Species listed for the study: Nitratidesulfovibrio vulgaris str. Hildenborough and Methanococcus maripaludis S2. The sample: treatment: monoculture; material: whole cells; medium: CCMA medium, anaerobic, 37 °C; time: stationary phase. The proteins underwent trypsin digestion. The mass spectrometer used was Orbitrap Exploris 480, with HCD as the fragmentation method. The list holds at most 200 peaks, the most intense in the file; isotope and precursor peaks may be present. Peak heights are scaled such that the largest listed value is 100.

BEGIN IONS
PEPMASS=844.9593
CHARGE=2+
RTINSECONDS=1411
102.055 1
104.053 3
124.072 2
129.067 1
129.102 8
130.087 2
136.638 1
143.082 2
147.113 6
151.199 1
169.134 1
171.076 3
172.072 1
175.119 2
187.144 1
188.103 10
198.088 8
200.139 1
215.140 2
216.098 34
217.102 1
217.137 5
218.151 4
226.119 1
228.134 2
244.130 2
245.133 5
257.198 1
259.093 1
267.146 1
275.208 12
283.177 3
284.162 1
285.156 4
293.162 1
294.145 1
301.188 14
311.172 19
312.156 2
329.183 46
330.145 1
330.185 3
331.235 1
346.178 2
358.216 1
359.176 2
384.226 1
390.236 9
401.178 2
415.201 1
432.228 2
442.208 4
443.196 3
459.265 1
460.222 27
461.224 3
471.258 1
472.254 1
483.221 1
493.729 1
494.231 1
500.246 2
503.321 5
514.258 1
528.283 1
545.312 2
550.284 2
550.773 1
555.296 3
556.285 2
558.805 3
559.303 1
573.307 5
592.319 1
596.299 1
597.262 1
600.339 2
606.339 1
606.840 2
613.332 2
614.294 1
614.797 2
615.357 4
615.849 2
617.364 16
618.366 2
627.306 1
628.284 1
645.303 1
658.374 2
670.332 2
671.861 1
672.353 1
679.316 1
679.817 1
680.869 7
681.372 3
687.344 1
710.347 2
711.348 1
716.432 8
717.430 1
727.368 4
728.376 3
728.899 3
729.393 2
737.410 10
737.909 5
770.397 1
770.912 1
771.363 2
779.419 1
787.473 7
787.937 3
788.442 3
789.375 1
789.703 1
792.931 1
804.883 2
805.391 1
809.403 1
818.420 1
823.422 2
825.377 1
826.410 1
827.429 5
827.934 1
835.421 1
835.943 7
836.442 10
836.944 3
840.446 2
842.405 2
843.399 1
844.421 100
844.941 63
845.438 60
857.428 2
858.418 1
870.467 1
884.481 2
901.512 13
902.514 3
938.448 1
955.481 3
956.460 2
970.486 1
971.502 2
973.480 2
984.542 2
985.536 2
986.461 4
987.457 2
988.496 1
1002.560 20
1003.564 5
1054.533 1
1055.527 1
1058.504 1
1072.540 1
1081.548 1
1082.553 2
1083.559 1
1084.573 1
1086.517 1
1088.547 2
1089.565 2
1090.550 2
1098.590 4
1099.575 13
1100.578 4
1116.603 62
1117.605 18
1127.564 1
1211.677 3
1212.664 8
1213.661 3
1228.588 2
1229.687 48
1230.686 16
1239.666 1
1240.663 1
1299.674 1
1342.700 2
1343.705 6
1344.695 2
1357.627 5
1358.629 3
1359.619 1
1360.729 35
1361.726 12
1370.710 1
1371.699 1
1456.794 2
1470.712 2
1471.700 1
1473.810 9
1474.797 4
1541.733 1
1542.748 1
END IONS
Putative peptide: NTLMINTNAVNIDKK - 50%; alternatively NTLMINTNAVNLDKK - 50%
Marked peaks (best match):
immonium M: 104.05
y1-H2O: 129.10
y1-NH3: 130.09
y1: 147.11
internal TL-CO: 187.14
a2: 188.10
b2-H2O: 198.09
internal IN-CO: 200.14
internal TL: 215.14
b2: 216.10
b2 isotope: 217.10
internal LM-CO: 217.14
internal IN: 228.13
internal DK: 244.13
internal LM: 245.13
y2-H2O: 257.20
y2: 275.21
internal NAV: 285.16
a3: 301.19
b3-H2O: 311.17
b3-NH3: 312.16
b3: 329.18
b3 isotope: 330.19
internal TLM: 346.18
internal LMI: 358.22
internal MIN: 359.18
y3: 390.24
internal NTNA: 401.18
a4: 432.23
b4-H2O: 442.21
b4-NH3: 443.20
internal TLMI: 459.27
b4: 460.22
b4 isotope: 461.22
internal NIDK: 471.26
y4: 503.32
a5: 545.31
b5-H2O: 555.30
b5-NH3: 556.29
y10²⁺: 558.81
y10²⁺ isotope: 559.30
b5: 573.31
y5-NH3: 600.34
y11-H2O²⁺: 606.34
y11-NH3²⁺: 606.84
y5: 617.36
y5 isotope: 618.37
y12-H2O²⁺: 671.86
y12-NH3²⁺: 672.35
y12²⁺: 680.87
y12²⁺ isotope: 681.37
b6: 687.34
y6: 716.43
y6 isotope: 717.43
y13-NH3²⁺: 728.90
y13²⁺: 737.41
y13²⁺ isotope: 737.91
y14-NH3²⁺: 779.42
y7: 787.47
y14²⁺: 787.94
y14²⁺ isotope: 788.44
precursor-H2O²⁺: 835.94
precursor-NH3²⁺: 836.44
precursor-NH3²⁺ isotope: 836.94
y8-NH3: 884.48
y8: 901.51
y8 isotope: 902.51
b9-NH3: 956.46
b9: 973.48
y9-H2O: 984.54
y9-NH3: 985.54
y9: 1002.56
y9 isotope: 1003.56
b10-H2O: 1054.53
b10-NH3: 1055.53
b10: 1072.54
y10-H2O: 1098.59
y10-NH3: 1099.58
y10-NH3 isotope: 1100.58
y10: 1116.60
y10 isotope: 1117.61
y11-H2O: 1211.68
y11-NH3: 1212.66
y11-NH3 isotope: 1213.66
y11: 1229.69
y11 isotope: 1230.69
b12: 1299.67
y12-NH3: 1343.71
y12: 1360.73
y12 isotope: 1361.73
y13-NH3: 1456.79
y13: 1473.81
Likely also present: RGVAQSEEEIEEIAK (2+), giving y2 218.15, y3 331.24, b9 986.46, b11 1228.59, b12 1357.63, b13 1470.71